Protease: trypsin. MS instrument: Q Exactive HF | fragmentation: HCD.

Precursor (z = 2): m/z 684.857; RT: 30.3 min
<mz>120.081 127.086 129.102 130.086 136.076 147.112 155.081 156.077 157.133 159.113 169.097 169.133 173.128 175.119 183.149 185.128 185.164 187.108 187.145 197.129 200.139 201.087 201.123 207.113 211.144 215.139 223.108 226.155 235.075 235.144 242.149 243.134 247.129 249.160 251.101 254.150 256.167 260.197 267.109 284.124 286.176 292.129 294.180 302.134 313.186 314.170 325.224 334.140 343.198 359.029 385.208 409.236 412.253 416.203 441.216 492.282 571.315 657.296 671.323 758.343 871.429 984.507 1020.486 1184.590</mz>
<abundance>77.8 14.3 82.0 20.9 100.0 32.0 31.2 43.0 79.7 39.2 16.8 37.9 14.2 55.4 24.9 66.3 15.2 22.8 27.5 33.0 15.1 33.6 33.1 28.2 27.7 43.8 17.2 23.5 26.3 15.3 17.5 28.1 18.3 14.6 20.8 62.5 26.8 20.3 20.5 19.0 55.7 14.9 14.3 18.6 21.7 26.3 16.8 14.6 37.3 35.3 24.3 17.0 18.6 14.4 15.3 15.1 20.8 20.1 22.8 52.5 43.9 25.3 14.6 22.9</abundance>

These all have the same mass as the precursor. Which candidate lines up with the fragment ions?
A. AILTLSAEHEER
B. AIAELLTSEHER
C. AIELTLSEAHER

B fits best.

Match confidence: 99%
Fragment ions: 175.12 [y1], 441.22 [y3], 657.30 [y5], 758.34 [y6], 871.43 [y7], 984.51 [y8], 1184.59 [y10], 185.13 [b2], 256.17 [b3], 385.21 [b4], 157.13 [a2], 314.17 [internal-IAE]